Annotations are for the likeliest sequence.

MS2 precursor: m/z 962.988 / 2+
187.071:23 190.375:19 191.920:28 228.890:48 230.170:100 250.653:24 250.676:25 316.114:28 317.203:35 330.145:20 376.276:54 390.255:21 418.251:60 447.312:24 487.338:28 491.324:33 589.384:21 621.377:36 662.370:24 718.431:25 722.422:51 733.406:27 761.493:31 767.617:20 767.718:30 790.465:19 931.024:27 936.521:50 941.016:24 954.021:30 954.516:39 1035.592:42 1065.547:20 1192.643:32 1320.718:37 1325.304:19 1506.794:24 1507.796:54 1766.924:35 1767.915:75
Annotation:
* 187.071 = b2
* 230.170 = tag ion
* 316.114 = b3
* 376.276 = y1
* 621.377 = y4
* 722.422 = y5
* 936.521 = y7
* 1035.592 = y8
* 1320.718 = y11
Candidate peptides:
* ADEFAAGDIVDVTGTSK[+229.1629]: very strong, 99%
Modified residues: a TMT 6/10/11-plex tag on K17
Elemental formula: C80[13C]4H134N19[15N]O31
Theoretical neutral mass: 1923.9628 Da
Bond coverage: 8 of 16
Organism: Lacticaseibacillus rhamnosus
Neutral mass: 1923.961 Da
Order taken from the database: A1-D2, F4-A6, G7-I9, D11-V12, G14-S16

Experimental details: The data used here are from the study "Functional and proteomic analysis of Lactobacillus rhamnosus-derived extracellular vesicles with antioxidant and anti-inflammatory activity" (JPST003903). Species: Lacticaseibacillus rhamnosus. Experimental condition: strain: BS-Pro-8 (KCTC 15876BP); material: bacterial vesicles (extracellular vesicles and cell-derived vesicles, pooled); method: TMT 6-plex, nano-LC C18, Orbitrap Exploris 480; tmt channels: extracellular vesicles and cell-derived vesicles. Proteolytic enzyme: trypsin. Fragmented by HCD.